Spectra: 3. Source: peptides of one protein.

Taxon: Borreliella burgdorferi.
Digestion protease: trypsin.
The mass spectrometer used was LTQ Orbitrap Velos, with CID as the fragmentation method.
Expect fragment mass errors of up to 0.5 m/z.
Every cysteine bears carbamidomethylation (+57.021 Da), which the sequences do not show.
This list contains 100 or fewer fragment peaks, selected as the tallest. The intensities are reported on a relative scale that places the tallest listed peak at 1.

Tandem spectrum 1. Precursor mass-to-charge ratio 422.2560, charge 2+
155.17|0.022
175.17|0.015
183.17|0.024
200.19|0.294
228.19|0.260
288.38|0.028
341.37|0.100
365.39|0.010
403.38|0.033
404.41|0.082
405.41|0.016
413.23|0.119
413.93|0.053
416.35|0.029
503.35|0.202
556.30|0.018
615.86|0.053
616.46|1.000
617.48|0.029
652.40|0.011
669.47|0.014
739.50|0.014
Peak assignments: 175.17 [y1 +R]; 288.38 [y2 +I]; 416.35 [y3 +Q]; 503.35 [y4 +S]; 616.46 [y5 +L]; 228.19 [b2 +NI]; 341.37 [b3 +L]; 556.30 [b5 +SQ]; 669.47 [b6 +I]; 652.40 [b6-NH3]; 200.19 [a2]; 413.23 [precursor-H2O++]; 617.48 [y5 isotope]
Likeliest peptide: NILSQIR, probability 99%

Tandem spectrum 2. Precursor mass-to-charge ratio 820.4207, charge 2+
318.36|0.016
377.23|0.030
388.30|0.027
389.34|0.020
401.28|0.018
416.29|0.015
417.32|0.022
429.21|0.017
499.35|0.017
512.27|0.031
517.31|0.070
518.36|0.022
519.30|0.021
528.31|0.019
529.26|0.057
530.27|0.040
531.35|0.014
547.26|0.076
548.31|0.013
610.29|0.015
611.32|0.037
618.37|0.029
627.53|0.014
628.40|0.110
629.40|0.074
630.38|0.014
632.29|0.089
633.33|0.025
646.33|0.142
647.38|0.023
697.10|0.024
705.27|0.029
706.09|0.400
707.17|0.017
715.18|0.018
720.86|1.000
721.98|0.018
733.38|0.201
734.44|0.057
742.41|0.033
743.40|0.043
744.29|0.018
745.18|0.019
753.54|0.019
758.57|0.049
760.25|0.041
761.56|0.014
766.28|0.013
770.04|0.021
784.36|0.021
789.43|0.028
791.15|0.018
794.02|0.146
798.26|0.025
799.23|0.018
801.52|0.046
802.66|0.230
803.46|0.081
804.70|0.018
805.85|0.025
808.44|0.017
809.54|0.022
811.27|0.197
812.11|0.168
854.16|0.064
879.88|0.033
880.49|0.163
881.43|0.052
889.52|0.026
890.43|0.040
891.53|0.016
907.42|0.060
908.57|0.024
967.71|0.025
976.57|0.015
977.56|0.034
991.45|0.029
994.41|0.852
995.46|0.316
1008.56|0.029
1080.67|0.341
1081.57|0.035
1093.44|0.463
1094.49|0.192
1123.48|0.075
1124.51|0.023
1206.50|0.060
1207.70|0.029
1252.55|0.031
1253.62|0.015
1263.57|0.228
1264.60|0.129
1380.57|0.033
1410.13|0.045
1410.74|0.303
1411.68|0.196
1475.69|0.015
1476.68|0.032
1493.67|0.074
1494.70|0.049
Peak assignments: 388.30 [y3 +QIK]; 517.31 [y4 +E]; 632.29 [y5 +D]; 733.38 [y6 +T]; 880.49 [y7 +F]; 994.41 [y8 +N]; 1093.44 [y9 +V]; 1263.57 [y11 +GL]; 1410.74 [y12 +F]; 706.09 [y12++]; 770.04 [y13++ +Q]; 377.23 [b3 +TQF]; 547.26 [b5 +GL]; 646.33 [b6 +V]; 760.25 [b7 +N]; 907.42 [b8 +F]; 1008.56 [b9 +T]; 1123.48 [b10 +D]; 1252.55 [b11 +E]; 1380.57 [b12 +Q]; 1493.67 [b13 +I]; 529.26 [b5-H2O]; 628.40 [b6-H2O]; 742.41 [b7-H2O]; 743.40 [b7-NH3]; 889.52 [b8-H2O]; 890.43 [b8-NH3]; 991.45 [b9-NH3]; 1475.69 [b13-H2O]; 1476.68 [b13-NH3]; 618.37 [a6]; 811.27 [precursor-H2O++]; 518.36 [y4 isotope]; 548.31 [b5 isotope]; 633.33 [y5 isotope]; 647.38 [b6 isotope]; 734.44 [y6 isotope]; 744.29 [b7-NH3 isotope]; 881.43 [y7 isotope]; 891.53 [b8-NH3 isotope]; 908.57 [b8 isotope]; 995.46 [y8 isotope]; 1094.49 [y9 isotope]; 1124.51 [b10 isotope]; 1253.62 [b11 isotope]; 1264.60 [y11 isotope]; 1411.68 [y12 isotope]; 1494.70 [b13 isotope]
Likeliest peptide: TQFGLVNFTDEQIK, probability 99%

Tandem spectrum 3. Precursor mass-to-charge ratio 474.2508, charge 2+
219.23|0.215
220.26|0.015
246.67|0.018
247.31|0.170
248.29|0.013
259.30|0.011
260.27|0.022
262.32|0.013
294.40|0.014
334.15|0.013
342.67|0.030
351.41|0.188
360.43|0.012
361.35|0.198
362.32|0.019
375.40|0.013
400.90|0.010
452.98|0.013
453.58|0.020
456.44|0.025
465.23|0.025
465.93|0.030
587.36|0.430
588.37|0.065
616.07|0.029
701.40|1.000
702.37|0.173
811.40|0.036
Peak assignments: 262.32 [y2 +SR]; 375.40 [y3 +I]; 587.36 [y5 +PD]; 701.40 [y6 +N]; 351.41 [y6++]; 247.31 [b2 +FV]; 361.35 [b3 +N]; 219.23 [a2]; 362.32 [b3 isotope]; 588.37 [y5 isotope]; 702.37 [y6 isotope]
Likeliest peptide: FVNPDISR, probability 98%

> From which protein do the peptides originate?
Basic membrane protein (BB_0108, O51135).

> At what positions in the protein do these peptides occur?
TQFGLVNFTDEQIK (95-108), FVNPDISR (165-172), NILSQIR (194-200).

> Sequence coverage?
29 of 336 residues covered (9%).